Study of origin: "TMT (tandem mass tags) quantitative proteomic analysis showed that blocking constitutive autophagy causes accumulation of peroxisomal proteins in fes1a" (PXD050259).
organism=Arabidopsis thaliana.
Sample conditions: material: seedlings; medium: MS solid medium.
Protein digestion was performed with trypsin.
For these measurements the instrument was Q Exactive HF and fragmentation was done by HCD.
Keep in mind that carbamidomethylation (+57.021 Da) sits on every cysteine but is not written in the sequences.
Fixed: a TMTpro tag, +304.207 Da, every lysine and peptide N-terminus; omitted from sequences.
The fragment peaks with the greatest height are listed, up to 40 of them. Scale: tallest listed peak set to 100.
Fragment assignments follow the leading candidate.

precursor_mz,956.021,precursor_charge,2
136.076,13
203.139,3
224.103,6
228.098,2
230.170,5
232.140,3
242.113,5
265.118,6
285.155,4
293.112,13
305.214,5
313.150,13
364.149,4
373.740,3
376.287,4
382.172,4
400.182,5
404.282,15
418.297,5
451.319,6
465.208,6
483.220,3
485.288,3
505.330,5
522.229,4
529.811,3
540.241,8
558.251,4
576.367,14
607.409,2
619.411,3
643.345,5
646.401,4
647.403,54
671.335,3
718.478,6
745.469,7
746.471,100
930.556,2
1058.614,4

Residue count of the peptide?
Residue count: 17.

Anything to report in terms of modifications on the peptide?
No, nothing to report.

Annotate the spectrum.
203.139,y2
404.282,b1
505.330,b2
576.367,b3
647.403,b4
746.471,b5
930.556,b7
1058.614,b9
376.287,a1
619.411,a4
718.478,a5
224.103,internal PSG-H2O
242.113,internal PSG
265.118,internal YE-CO
293.112,internal YE
313.150,internal PSGA
364.149,internal YEA
400.182,internal PSGAS
136.076,immonium Y
305.214,intact tag

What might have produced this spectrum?
VTAAVPSGASTGIYEAL
Match probability: 0.99

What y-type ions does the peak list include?
y2.

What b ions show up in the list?
b1, b2, b3, b4, b5, b7 and b9.

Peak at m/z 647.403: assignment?
The m/z 647.403 peak is b4, meaning the first 4 residues (VTAA), charge 1+.